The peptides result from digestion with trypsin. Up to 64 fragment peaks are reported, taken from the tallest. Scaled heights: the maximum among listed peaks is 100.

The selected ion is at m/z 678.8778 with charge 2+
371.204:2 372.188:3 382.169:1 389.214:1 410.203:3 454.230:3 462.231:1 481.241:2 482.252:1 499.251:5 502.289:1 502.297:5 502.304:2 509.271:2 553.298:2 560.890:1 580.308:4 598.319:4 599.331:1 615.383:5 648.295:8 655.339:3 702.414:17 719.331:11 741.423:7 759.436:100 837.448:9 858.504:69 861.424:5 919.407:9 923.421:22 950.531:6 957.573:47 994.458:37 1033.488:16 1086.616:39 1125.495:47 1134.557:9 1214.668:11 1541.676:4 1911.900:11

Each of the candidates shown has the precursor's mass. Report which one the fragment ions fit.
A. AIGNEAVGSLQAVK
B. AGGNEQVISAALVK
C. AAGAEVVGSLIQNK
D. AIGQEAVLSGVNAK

C

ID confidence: near certain, 99%
Ions assigned: {"389.214": "y3", "502.297": "y4", "615.383": "y5", "702.414": "y6", "759.436": "y7", "858.504": "y8", "957.573": "y9", "1086.616": "y10", "1214.668": "y12", "499.251": "b6", "598.319": "b7", "655.339": "b8", "371.204": "y3-H2O", "372.188": "y3-NH3", "741.423": "y7-H2O", "599.331": "y12-NH3²⁺", "382.169": "b5-H2O", "481.241": "b6-H2O", "580.308": "b7-H2O", "837.448": "b10-H2O", "950.531": "b11-H2O"}